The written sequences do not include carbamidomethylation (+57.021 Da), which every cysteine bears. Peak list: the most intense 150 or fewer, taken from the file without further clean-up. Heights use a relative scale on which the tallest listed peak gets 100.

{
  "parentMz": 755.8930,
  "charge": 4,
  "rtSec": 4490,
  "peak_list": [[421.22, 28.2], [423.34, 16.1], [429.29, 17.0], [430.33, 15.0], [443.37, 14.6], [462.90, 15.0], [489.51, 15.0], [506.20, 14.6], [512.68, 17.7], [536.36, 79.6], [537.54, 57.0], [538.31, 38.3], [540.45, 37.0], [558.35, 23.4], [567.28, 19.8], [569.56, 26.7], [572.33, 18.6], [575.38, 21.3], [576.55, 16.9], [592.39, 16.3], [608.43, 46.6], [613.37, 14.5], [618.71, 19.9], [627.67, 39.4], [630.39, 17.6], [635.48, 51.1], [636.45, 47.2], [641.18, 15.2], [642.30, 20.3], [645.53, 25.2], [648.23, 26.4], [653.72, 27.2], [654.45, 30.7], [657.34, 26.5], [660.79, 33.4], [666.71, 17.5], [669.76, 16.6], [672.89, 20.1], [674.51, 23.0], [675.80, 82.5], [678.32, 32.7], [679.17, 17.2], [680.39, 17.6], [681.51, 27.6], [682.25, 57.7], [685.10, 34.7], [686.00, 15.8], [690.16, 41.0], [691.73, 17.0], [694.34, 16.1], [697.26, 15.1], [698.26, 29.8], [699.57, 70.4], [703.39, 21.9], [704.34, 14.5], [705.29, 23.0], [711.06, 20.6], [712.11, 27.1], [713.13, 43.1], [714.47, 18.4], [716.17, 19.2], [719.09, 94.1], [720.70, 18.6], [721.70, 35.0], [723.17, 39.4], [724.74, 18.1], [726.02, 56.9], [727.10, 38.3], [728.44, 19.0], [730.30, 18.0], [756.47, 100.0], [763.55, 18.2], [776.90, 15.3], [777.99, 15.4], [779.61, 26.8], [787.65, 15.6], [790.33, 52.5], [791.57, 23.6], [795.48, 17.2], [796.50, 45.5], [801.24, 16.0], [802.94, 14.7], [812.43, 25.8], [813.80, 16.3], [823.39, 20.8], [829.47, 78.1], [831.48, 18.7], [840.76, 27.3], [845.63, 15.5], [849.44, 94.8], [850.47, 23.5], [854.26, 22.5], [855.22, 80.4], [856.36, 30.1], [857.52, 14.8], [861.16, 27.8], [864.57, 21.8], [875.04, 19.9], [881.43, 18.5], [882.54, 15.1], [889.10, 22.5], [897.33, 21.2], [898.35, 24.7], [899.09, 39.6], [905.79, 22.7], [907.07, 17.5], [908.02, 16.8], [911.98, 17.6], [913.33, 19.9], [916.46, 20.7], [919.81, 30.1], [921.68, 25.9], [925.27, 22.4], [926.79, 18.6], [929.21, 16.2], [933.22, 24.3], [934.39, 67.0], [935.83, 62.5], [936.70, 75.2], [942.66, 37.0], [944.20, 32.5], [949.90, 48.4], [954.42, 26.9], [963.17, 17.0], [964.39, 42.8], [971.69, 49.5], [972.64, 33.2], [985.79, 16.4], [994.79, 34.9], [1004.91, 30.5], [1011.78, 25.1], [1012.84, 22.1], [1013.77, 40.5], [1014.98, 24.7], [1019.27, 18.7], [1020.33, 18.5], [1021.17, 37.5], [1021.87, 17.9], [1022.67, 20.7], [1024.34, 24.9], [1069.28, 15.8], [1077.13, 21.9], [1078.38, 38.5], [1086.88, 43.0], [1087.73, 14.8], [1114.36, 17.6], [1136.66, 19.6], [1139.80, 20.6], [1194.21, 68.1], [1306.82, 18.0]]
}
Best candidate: LASQANIAQVLAELK(fo)EYATEVDVDFVR - 80%
Marked peaks: 421.22 y3, 536.36 y4, 635.48 y5, 849.44 y7, 712.11 b14++, 790.33 b15++, 971.69 b18++, 1086.88 b20++, 850.47 y7 isotope

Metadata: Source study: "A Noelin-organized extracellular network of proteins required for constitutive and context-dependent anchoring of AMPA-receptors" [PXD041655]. Species listed for the study: Mus musculus and Rattus norvegicus. Conditions of this sample: method: Orbitrap Elite, nanoLC-MS/MS, CID top-10, positive; genotype: Noelin-1/2/3 triple knockout; treatment: affinity purification with anti-GluA1-4 antibody mix. The digest was prepared with trypsin. Fragmentation type: CID. Low-resolution MS/MS; allow 0.5 m/z on fragment masses.